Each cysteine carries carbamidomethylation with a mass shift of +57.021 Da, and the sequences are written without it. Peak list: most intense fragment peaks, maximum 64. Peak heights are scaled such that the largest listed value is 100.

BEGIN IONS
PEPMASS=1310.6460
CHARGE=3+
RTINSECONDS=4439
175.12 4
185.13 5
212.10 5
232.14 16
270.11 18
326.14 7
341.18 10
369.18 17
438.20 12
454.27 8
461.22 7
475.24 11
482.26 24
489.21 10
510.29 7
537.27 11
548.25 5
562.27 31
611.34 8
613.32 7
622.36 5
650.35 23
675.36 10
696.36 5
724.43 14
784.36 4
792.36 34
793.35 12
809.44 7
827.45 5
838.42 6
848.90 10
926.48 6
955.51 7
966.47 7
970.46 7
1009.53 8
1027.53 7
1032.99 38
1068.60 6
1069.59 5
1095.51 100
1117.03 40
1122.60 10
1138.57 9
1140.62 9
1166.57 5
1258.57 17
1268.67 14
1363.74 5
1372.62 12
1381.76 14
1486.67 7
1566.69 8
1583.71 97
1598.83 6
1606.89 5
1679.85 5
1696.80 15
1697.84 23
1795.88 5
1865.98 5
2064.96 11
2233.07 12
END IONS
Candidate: LAEPVTLSDTIQLGCVPAPGDVLPNNYPCYISGWGR
Conf.: secure
Mods: only the fixed ones
Formula: C175H269N45O54S2
Calculated monoisotopic mass: 3928.9128 Da
Explained intensity: 82%
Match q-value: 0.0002
Source protein: Elastase 3 like isoform X1 (ela3l, A0A8M9QDY3)
Protein positions: 127-162
Measured neutral mass: 3928.916 Da
Peak labels:
y1+	175.12
y2+	232.14
y4+	475.24
y5+	562.27
y6+	675.36
y7+	838.42
y9+	1095.51
y9++	548.25
y10+	1258.57
y11+	1372.62
y12+	1486.67
y13+	1583.71
y13++	792.36
y14+	1696.80
y14++	848.90
y15+	1795.88
y18+	2064.96
y18++	1032.99
y20+	2233.07
y20++	1117.03
y21++	1166.57
b2+	185.13
b5+	510.29
b6+	611.34
b7+	724.43
b9+	926.48
b10+	1027.53
b11+	1140.62
b12+	1268.67
b13+	1381.76
b15+	1598.83
b18+	1865.98
y13-NH3+	1566.69
b10-H2O+	1009.53
b11-H2O+	1122.60
b13-H2O+	1363.74
int. PN	212.10
int. PGD	270.11
int. PNN	326.14
int. PGDV	369.18
int. PAPGD	438.20
int. PGDVL	482.26
int. PNNY	489.21
int. PAPGDV	537.27
int. PVTLSD	613.32

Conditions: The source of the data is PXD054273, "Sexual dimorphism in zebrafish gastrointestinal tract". The sample material stems from Danio rerio. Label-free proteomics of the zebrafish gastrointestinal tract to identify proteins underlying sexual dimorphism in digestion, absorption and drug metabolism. Sample conditions: material: gastrointestinal tract. Enzyme used for proteolysis: trypsin. The instrument in this experiment was Q Exactive HF; ions were fragmented by HCD.